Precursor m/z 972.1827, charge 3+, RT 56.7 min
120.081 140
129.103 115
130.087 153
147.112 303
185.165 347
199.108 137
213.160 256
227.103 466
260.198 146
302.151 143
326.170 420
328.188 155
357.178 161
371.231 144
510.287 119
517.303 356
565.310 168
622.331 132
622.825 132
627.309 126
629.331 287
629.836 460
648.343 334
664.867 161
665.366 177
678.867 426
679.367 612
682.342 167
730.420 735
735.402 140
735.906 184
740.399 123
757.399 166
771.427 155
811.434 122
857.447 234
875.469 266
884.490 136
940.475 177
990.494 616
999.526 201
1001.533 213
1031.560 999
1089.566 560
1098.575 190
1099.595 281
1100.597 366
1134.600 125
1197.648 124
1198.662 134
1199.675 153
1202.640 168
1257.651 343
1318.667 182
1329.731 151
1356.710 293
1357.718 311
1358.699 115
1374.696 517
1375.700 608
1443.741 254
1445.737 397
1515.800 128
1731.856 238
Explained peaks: 147.112 -> y1 +K | 260.198 -> y2 +I | 517.303 -> y4 +EQ | 648.343 -> y5 +M | 875.469 -> y7 +NL | 990.494 -> y8 +D | 1089.566 -> y9 +V | 1202.640 -> y10 +L | 1374.696 -> y12 +GD | 1445.737 -> y13 +A | 730.420 -> b6 | 884.490 -> b8 +PG | 1031.560 -> b9 +F | 1257.651 -> b11 +PE | 629.331 -> b11(2+) | 678.867 -> b12(2+) +V | 735.402 -> b13(2+) +L | 129.103 -> y1-18 | 130.087 -> y1-17 | 371.231 -> y3-17 | 1375.700 -> b25-18(2+) | 185.165 -> int. VL-28 | 199.108 -> int. PE-28 | 213.160 -> int. VL | 227.103 -> int. PE | 302.151 -> int. PGF | 326.170 -> int. DIP | 328.188 -> int. DLV | 357.178 -> int. LAGD | 120.081 -> Imm-F | 679.367 -> b12(2+) M+1 | 735.906 -> b13(2+) M+1
Best candidate: KPIYDIPGFPEVLAGDLVDNLMEQIK [firm, 99%]
Share of listed intensity explained: 64%; Cleavages seen: 15 of 25; Protein's organism: Cellulophaga lytica; Observed mass: 2913.526 Da

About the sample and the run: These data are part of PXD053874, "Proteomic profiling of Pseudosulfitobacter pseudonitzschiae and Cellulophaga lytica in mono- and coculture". Species in the dataset: Cellulophaga lytica and Pseudosulfitobacter pseudonitzschiae. The study examines how coculture on agar affects the proteomes of the marine bacteria Pseudosulfitobacter pseudonitzschiae SW and Cellulophaga lytica PlyA2, which interact through microbial hitchhiking. Monocultures of each strain and cocultures were grown on rich marine agar, with four biological replicate plates per condition, and analysed by label-free shotgun proteomics. Sample conditions: material: cells from agar colonies; medium: RMAR agar (1.2% agar). Protein digestion was performed with trypsin. These are HCD spectra acquired on Orbitrap Exploris 480.